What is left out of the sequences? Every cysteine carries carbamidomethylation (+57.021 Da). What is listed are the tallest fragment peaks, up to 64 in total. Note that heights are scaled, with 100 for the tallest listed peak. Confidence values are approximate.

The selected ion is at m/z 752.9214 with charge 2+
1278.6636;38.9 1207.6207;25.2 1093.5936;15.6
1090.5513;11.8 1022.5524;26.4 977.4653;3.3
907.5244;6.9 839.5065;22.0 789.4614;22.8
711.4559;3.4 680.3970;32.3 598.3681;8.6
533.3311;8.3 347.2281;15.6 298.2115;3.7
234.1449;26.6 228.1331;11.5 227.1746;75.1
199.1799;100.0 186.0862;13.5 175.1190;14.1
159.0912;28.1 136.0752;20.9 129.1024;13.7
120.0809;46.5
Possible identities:
- LLANADNIFSVISK (confident, 99%)
Modifications: none
Precursor error: -1.0 ppm
Bonds covered: 9 of 13
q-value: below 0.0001
Protein match: Polyphosphate kinase (ppk, Q88CG4)
Observed mass: 1503.828 Da
Interpreted peaks: 199.1799 [a2], 227.1746 [b2], 120.0809 [immonium F], 1278.6636 [y12], 680.3970 [y6], 234.1449 [y2], 1022.5524 [y9], 1207.6207 [y11], 347.2281 [y3], 1093.5936 [y10], 129.1024 [y1-H2O], 186.0862 [internal AN], 228.1331 [internal NI], 533.3311 [y5], 907.5244 [y8], 298.2115 [b3]

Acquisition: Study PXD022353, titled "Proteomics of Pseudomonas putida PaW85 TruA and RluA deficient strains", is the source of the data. Derived from Pseudomonas putida KT2440. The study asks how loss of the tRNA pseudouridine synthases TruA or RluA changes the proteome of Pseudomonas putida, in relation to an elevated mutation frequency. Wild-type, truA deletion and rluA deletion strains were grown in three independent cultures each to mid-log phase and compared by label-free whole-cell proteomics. Conditions of this sample: strain: PaW85 (KT2440 isogenic); material: whole cells; genotype: rluA deletion; medium: M9 glucose + casamino acids; time: mid-log phase. Proteolysis: trypsin. Instrument used: LTQ Orbitrap XL.